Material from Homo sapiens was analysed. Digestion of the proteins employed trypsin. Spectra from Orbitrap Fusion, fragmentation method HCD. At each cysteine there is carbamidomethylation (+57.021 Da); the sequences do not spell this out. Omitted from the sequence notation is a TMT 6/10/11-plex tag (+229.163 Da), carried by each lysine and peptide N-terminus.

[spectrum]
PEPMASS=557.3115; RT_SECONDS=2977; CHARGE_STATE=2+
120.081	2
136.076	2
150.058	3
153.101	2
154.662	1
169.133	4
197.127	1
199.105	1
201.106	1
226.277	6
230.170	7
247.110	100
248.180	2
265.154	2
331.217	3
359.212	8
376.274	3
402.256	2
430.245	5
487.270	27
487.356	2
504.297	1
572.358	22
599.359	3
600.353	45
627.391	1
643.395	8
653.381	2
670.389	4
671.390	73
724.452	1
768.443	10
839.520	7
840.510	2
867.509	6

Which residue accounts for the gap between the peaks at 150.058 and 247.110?
Measured gap 97.052 versus residue mass 97.053: a match to proline (P).

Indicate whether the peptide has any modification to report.
No modifications to list.

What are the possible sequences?
EAGLAPVPM (secure, 99%)

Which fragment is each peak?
[(150.06, "y1+"), (247.11, "y2+"), (359.21, "b1+"), (430.25, "b2+"), (487.27, "b3+"), (600.35, "b4+"), (671.39, "b5+"), (768.44, "b6+"), (867.51, "b7+"), (653.38, "b5-H2O+"), (331.22, "a1+"), (402.26, "a2+"), (572.36, "a4+"), (643.40, "a5+"), (839.52, "a7+"), (169.13, "internal-PV-CO"), (197.13, "internal-PV"), (230.17, "cleaved tag")]

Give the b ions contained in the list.
b1, b2, b3, b4, b5, b6 and b7.

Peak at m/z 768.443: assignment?
m/z 768.443 is due to b6+, that is, the first 6 residues (EAGLAP), charge 1+.